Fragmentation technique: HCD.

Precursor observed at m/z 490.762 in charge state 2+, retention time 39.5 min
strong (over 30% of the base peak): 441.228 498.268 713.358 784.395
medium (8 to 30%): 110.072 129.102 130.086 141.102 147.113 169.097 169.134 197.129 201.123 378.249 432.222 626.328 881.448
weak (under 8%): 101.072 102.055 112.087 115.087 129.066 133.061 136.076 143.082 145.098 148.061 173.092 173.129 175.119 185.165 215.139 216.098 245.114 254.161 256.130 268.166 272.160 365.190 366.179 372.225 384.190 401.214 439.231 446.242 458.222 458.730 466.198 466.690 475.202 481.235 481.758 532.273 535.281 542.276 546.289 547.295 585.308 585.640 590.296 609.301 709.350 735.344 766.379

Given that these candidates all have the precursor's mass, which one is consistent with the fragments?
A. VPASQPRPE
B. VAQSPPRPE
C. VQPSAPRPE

Candidate A. Ion matches (b and y): 11 for A, 6 for B and 6 for C.

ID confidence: 99%
Peak labels: Imm-Q (101.072), Imm-E (102.055), Imm-R-NH3 (112.087), internal PA-CO (141.102), y1 (148.061), internal PA (169.097), a2 (169.134), b2 (197.129), internal SQ (216.098), y2 (245.114), internal PR (254.161), internal PAS (256.130), b3 (268.166), y3-NH3 (384.190), y3 (401.214), y8-H2O^2+ (432.222), y8^2+ (441.228), parent-H2O^2+ (481.758), y4 (498.268), y5-NH3 (609.301), y5 (626.328), y6 (713.358), y7-H2O (766.379), y7 (784.395), y8 (881.448)